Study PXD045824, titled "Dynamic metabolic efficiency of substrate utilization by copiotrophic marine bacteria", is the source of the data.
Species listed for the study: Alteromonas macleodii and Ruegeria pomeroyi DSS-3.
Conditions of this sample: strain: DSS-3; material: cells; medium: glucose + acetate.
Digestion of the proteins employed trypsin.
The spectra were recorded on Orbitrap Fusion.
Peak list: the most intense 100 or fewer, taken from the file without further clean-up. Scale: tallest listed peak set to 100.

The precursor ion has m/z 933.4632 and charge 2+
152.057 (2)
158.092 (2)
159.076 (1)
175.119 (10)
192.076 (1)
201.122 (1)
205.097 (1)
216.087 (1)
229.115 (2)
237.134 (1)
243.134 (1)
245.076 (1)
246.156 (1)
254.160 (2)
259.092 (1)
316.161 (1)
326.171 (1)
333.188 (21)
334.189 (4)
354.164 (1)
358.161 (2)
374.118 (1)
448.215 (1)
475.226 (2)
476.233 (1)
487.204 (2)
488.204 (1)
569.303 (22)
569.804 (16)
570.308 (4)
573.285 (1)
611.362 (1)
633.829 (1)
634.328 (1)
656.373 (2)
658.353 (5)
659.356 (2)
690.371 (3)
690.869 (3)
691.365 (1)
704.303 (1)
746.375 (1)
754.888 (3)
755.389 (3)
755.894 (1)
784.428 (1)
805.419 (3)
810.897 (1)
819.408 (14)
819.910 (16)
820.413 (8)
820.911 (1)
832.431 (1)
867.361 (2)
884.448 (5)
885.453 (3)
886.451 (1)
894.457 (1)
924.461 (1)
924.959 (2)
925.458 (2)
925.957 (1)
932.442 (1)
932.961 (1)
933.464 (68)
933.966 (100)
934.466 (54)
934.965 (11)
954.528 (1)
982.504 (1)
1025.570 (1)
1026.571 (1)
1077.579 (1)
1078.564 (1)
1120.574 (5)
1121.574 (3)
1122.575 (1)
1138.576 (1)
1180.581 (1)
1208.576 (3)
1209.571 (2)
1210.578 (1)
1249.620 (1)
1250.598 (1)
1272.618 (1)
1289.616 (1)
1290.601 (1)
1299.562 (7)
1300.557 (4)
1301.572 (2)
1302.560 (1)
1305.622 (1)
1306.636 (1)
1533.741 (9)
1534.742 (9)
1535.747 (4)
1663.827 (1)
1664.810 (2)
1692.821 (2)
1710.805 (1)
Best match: LDEELEPRPEPLDSAR, probability 99%
Modifications: none; Formula: C79H128N22O30; Theoretical neutral mass: 1864.9167 Da; Precursor error: -2.6 ppm; Matched intensity: 91%; Stretches of unproven order: L1-D2, P7-R8, P9-E10
Peak annotations: 158.092 y1-NH3; 159.076 internal SA; 175.119 y1; 201.122 a2; 229.115 b2; 243.134 internal EL; 245.076 internal DE; 246.156 y2; 254.160 internal PR; 259.092 internal EE; 316.161 y3-NH3; 326.171 internal PLD; 333.188 y3; 334.189 y3 M+1; 358.161 b3; 374.118 internal DEE; 448.215 y4; 487.204 b4; 488.204 b4 M+1; 569.303 y10^2; 569.804 y10^2 M+1; 570.308 y10^2 M+2; 633.829 y11^2; 634.328 y11^2 M+1; 658.353 y6; 659.356 y6 M+1; 690.371 y12^2; 690.869 y12^2 M+1; 691.365 y12^2 M+2; 746.375 y13-NH3^2; 754.888 y13^2; 755.389 y13^2 M+1; 755.894 y13^2 M+2; 810.897 b14^2; 819.408 y14^2; 819.910 y14^2 M+1; 820.413 y14^2 M+2; 820.911 y14^2 M+3; 884.448 y8; 885.453 y8 M+1; 886.451 y8 M+2; 924.461 precursor-H2O^2; 924.959 precursor-NH3^2; 925.458 precursor-NH3^2 M+1; 925.957 precursor-NH3^2 M+2; 933.464 precursor^2; 933.966 precursor^2 M+1; 934.466 precursor^2 M+2; 934.965 precursor^2 M+3; 1120.574 y10-NH3; 1121.574 y10-NH3 M+1; 1122.575 y10-NH3 M+2; 1180.581 a10; 1208.576 b10; 1209.571 b10 M+1; 1210.578 b10 M+2; 1249.620 y11-NH3; 1305.622 b11; 1306.636 b11 M+1; 1533.741 b13; 1534.742 b13 M+1; 1535.747 b13 M+2